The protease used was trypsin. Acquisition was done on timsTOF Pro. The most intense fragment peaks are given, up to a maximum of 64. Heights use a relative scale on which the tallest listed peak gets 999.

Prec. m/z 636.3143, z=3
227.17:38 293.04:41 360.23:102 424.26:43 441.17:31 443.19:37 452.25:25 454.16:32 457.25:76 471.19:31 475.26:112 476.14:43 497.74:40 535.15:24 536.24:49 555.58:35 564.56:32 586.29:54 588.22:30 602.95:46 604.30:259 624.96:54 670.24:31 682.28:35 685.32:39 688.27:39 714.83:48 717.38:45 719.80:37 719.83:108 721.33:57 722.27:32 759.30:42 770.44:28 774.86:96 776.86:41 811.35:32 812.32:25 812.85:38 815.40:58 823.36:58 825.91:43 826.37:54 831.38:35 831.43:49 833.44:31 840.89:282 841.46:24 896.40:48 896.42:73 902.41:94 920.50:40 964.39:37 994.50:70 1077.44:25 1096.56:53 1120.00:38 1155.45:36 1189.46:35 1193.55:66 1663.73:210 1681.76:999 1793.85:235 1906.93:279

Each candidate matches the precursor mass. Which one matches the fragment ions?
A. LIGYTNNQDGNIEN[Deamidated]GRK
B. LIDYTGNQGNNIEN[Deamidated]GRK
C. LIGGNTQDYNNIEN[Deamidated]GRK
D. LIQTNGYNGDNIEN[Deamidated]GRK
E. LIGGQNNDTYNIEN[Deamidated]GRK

E

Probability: 0.98
Assignments: 840.89 -> y15²⁺ | 1906.93 -> prec | 604.30 -> y5 | 1793.85 -> y16 | 1663.73 -> y15-NH3 | 475.26 -> y4 | 719.83 -> y12²⁺ | 360.23 -> y3 | 774.86 -> y13-H2O²⁺ | 994.50 -> y8 | 1193.55 -> y10-NH3 | 586.29 -> y5-H2O | 831.43 -> y7 | 896.40 -> b9-NH3 | 717.38 -> y6 | 497.74 -> y8²⁺ | 227.17 -> b2 | 452.25 -> b5-NH3